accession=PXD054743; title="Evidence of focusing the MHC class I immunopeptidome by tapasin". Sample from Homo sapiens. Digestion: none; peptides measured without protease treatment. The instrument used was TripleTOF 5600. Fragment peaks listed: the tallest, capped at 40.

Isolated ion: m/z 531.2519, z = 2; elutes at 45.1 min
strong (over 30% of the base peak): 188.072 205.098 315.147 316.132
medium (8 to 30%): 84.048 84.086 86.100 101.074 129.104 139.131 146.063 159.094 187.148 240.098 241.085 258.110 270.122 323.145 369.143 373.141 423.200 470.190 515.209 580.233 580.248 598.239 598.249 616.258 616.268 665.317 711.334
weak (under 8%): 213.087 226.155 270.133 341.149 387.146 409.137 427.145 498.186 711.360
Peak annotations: 205.10 [y1], 258.11 [b2], 387.15 [b3], 515.21 [b5], 616.26 [b6], 315.15 [y2-H2O], 316.13 [y2-NH3], 240.10 [b2-H2O], 241.09 [b2-NH3], 369.14 [b3-H2O], 427.15 [b4-NH3], 498.19 [b5-NH3], 598.25 [b6-H2O], 711.33 [b7-H2O], 159.09 [immonium W]
Candidate peptides:
#1 QEEGATIQW: 0.99
Bonds covered: 5 of 8
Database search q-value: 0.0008
From protein: Probable ATP-dependent RNA helicase DDX52 (DDX52, Q9Y2R4)
Position in protein: 100-108
Species: Homo sapiens
Order taken from the database: Q1-E2, G4-A5, I7-Q8